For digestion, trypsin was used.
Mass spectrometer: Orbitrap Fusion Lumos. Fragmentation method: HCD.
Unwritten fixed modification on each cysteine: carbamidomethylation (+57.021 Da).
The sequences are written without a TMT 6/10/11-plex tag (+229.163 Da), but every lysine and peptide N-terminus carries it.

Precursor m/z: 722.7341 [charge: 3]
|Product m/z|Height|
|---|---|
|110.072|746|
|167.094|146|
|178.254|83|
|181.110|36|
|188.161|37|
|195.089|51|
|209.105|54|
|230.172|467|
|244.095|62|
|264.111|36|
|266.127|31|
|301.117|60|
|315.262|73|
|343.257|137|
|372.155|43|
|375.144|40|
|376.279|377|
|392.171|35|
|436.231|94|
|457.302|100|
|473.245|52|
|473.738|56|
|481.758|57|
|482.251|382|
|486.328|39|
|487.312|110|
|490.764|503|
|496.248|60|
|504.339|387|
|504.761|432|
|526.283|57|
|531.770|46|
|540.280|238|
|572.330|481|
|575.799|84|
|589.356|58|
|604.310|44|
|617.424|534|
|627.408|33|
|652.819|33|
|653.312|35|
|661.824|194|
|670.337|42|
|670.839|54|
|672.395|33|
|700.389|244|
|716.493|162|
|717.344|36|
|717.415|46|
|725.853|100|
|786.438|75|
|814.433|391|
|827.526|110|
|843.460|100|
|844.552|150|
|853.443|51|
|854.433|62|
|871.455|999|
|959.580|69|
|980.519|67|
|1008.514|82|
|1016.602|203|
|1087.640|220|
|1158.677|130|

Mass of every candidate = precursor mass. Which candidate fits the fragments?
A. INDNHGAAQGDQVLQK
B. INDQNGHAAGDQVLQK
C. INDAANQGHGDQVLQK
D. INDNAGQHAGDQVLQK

B, which is INDQNGHAAGDQVLQK.

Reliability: 0.99
Marked peaks: 376.279 (y1), 504.339 (y2), 617.424 (y3), 716.493 (y4), 844.552 (y5), 959.580 (y6), 1016.602 (y7), 1087.640 (y8), 1158.677 (y9), 343.257 (b1), 457.302 (b2), 572.330 (b3), 700.389 (b4), 814.433 (b5), 871.455 (b6), 1008.514 (b7), 504.761 (b7++), 540.280 (b8++), 575.799 (b9++), 604.310 (b10++), 661.824 (b11++), 725.853 (b12++), 486.328 (y2-H2O), 487.312 (y2-NH3), 827.526 (y5-NH3), 853.443 (b6-H2O), 854.433 (b6-NH3), 496.248 (b7-NH3++), 531.770 (b8-NH3++), 652.819 (b11-H2O++), 653.312 (b11-NH3++), 717.344 (b12-NH3++), 315.262 (a1), 672.395 (a4), 786.438 (a5), 843.460 (a6), 980.519 (a7), 167.094 (internal-GH-CO), 181.110 (internal-HA-CO), 195.089 (internal-GH), 209.105 (internal-HA), 244.095 (internal-DQ), 266.127 (internal-GHA), 301.117 (internal-GDQ), 372.155 (internal-AGDQ), 110.072 (imm(H)), 230.172 (tag ion)